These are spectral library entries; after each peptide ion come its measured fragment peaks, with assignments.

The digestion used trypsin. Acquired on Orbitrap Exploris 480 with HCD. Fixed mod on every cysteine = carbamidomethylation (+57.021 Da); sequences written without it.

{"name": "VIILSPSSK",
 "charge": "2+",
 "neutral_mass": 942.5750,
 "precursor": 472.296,
 "data": [[101.071, 23], [110.071, 5], [115.086, 5], [120.081, 87], [129.102, 28, "y1-H2O"], [130.086, 7, "y1-NH3"], [136.076, 12], [147.113, 12, "y1"], [157.133, 48], [169.133, 4], [171.113, 15], [175.119, 17], [185.130, 14], [185.165, 61, "a2"], [186.123, 9], [187.145, 6], [197.129, 8], [199.108, 12], [199.180, 11], [201.124, 9], [205.098, 5], [213.160, 30, "b2"], [227.175, 6], [244.093, 5], [249.091, 8], [262.151, 6], [306.694, 4], [314.133, 4], [332.229, 11], [333.154, 6], [345.224, 5], [361.720, 7], [375.236, 4], [379.214, 24], [379.715, 100], [403.266, 16], [418.229, 25, "y4"], [444.293, 8], [461.744, 6], [469.254, 6], [477.202, 6], [505.263, 24, "y5"], [527.768, 7], [550.335, 15], [559.320, 17], [560.322, 27], [584.312, 6], [598.301, 7], [612.383, 45], [618.345, 25, "y6"], [647.351, 8], [660.369, 20], [661.371, 41], [664.379, 11], [671.354, 6], [713.318, 28], [714.439, 5], [731.430, 60, "y7"], [757.420, 20], [758.423, 65], [797.464, 6], [811.443, 8], [844.513, 5, "y8"], [873.357, 5]]}
Estimated confidence: confident, 99%

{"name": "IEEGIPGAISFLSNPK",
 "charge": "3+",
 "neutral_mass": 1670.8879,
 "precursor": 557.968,
 "data": [[101.071, 13], [102.055, 14, "E immonium"], [120.081, 80, "F immonium"], [124.039, 21], [129.102, 36, "y1-H2O"], [136.076, 33], [147.112, 23, "y1"], [157.133, 54], [169.097, 12], [173.129, 12], [175.119, 10], [185.129, 50], [185.164, 42], [199.180, 12], [200.139, 27], [201.123, 15], [207.113, 23], [213.160, 21], [215.139, 23, "a2"], [226.119, 22, "PGA internal"], [228.134, 17], [233.165, 24], [235.107, 15], [243.133, 22, "b2"], [244.166, 34, "y2"], [249.160, 20], [261.159, 18], [275.171, 11], [299.171, 57], [311.207, 11], [339.203, 14, "IPGA internal"], [384.262, 12], [388.255, 11], [412.252, 14], [429.198, 15, "b4"], [445.240, 36, "y4"], [471.294, 25], [514.287, 15, "a5"], [535.323, 16], [542.284, 25, "b5"], [565.813, 11, "y11(2+)"], [566.311, 12, "y11(2+)+i"], [606.361, 63], [636.362, 13], [654.307, 13], [696.352, 14, "b7"], [705.422, 100], [706.399, 16], [712.387, 10], [716.404, 11], [734.416, 54], [739.402, 18, "a8"], [756.432, 11], [759.424, 15], [767.393, 30, "b8"], [792.424, 83, "y7"], [818.515, 28], [841.411, 23], [856.416, 23], [903.492, 30], [905.518, 11], [932.556, 69], [1002.520, 11], [1003.595, 48]]}
Estimated confidence: confident, 99%

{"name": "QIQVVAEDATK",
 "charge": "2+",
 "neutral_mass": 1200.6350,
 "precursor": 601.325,
 "data": [[101.071, 6, "a1"], [104.271, 3], [116.070, 2], [129.066, 3], [129.102, 8, "y1-H2O"], [130.086, 3, "y1-NH3"], [136.076, 99], [147.112, 10, "y1"], [161.092, 4], [196.145, 4], [197.128, 5], [202.082, 7], [214.155, 11, "a2"], [224.140, 3, "b2-H2O"], [225.123, 3, "b2-NH3"], [228.134, 3], [235.144, 100], [242.150, 4, "b2"], [248.161, 3, "y2"], [261.087, 3], [263.139, 29], [273.119, 6], [278.113, 11], [292.081, 2], [307.143, 18], [353.181, 11, "b3-NH3"], [370.213, 3, "b3"], [377.180, 6], [386.204, 4], [433.268, 3], [434.224, 2, "y4"], [438.182, 10], [440.183, 3], [452.253, 3, "b4-NH3"], [471.748, 4, "y9-H2O(2+)"], [515.319, 6], [535.202, 4], [542.244, 4], [542.739, 3], [552.227, 14], [554.223, 7], [583.343, 3], [584.331, 4], [592.322, 16, "precursor-H2O(2+)"], [632.295, 3], [634.304, 10, "y6"], [665.312, 12], [666.313, 17], [678.383, 4], [733.371, 16, "y7"], [736.347, 10], [737.350, 15], [823.380, 15], [824.382, 28], [826.399, 3], [832.441, 9, "y8"], [920.406, 10], [921.402, 14], [937.423, 25], [938.425, 73], [943.481, 5, "y9-NH3"], [960.503, 10, "y9"], [1084.468, 8], [1101.486, 20]]}
Estimated confidence: confident, 99%

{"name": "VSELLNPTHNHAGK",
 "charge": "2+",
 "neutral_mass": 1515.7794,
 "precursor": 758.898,
 "data": [[102.055, 5, "E immonium"], [129.102, 12, "y1-H2O"], [147.113, 6, "y1"], [169.097, 7, "b2-H2O"], [181.061, 5], [187.108, 11, "b2"], [187.143, 6], [204.134, 17, "y2"], [215.139, 7], [217.081, 4, "SE internal"], [262.085, 12], [275.171, 15, "y3"], [298.140, 29, "b3-H2O"], [316.150, 32, "b3"], [330.166, 16, "SEL internal"], [401.240, 9, "a4"], [412.231, 8, "y4"], [429.235, 29, "b4"], [443.250, 14, "SELL internal"], [488.240, 8, "y9(2+)"], [514.323, 8, "a5"], [524.306, 5, "b5-H2O"], [526.272, 12, "y5"], [542.319, 12, "b5"], [544.783, 8, "y10(2+)"], [601.326, 12, "y11(2+)"], [607.816, 5], [621.813, 6, "b11(2+)"], [639.337, 5, "b6-NH3"], [651.310, 6], [656.363, 9, "b6"], [657.337, 11, "b12(2+)"], [658.305, 6, "PTHNHA internal"], [663.333, 10, "y6"], [665.846, 11, "y12(2+)"], [685.842, 6, "b13(2+)"], [694.849, 6], [701.334, 4], [701.848, 5], [709.362, 16, "y13(2+)"], [726.377, 9], [726.870, 11], [727.359, 6], [741.374, 8], [749.890, 23, "precursor-H2O(2+)"], [750.385, 43, "precursor-NH3(2+)"], [764.379, 8, "y7"], [843.422, 11, "y8-H2O"], [844.411, 9, "y8-NH3"], [861.432, 100, "y8"], [940.481, 5], [956.443, 5], [957.460, 9, "y9-H2O"], [958.453, 12, "y9-NH3"], [975.475, 66, "y9"], [977.513, 6], [1071.535, 5, "y10-NH3"], [1088.560, 33, "y10"], [1092.550, 10], [1105.565, 5, "b10"], [1201.643, 8, "y11"], [1242.626, 9, "b11"], [1255.621, 9], [1313.657, 8, "b12"]]}
Estimated confidence: confident, 99%

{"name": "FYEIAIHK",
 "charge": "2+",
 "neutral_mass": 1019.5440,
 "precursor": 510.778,
 "data": [[101.071, 4], [102.055, 3, "E immonium"], [110.071, 8, "H immonium"], [120.081, 45, "F immonium"], [129.102, 100, "y1-H2O"], [130.086, 7, "y1-NH3"], [136.076, 25, "Y immonium"], [141.066, 3], [143.118, 7], [147.113, 20, "y1"], [157.097, 30], [159.077, 3], [173.128, 8], [175.119, 4], [187.071, 4], [201.123, 4], [203.067, 4], [203.122, 4], [213.160, 3], [215.139, 12], [225.160, 4], [243.134, 19], [244.094, 4], [266.161, 5, "y2-H2O"], [270.181, 11], [274.104, 3], [275.207, 8], [276.171, 6], [283.144, 30, "a2"], [284.176, 11, "y2"], [293.113, 3], [302.100, 4], [311.139, 10, "b2"], [367.216, 4], [395.234, 7], [399.223, 7], [410.701, 3], [411.210, 3], [422.278, 5], [432.764, 28], [437.247, 4, "y7(2+)"], [440.185, 3, "b3"], [459.257, 10], [462.237, 3], [468.295, 6, "y4"], [523.324, 17], [564.315, 3], [572.329, 4], [581.378, 8, "y5"], [622.392, 32], [648.311, 7], [692.402, 6, "y6-H2O"], [710.420, 22, "y6"], [718.395, 4], [733.427, 6], [747.385, 4], [751.437, 46], [777.399, 3], [789.454, 4], [793.410, 3], [857.474, 3], [864.519, 52], [873.480, 10, "y7"], [921.468, 7]]}
Estimated confidence: confident, 99%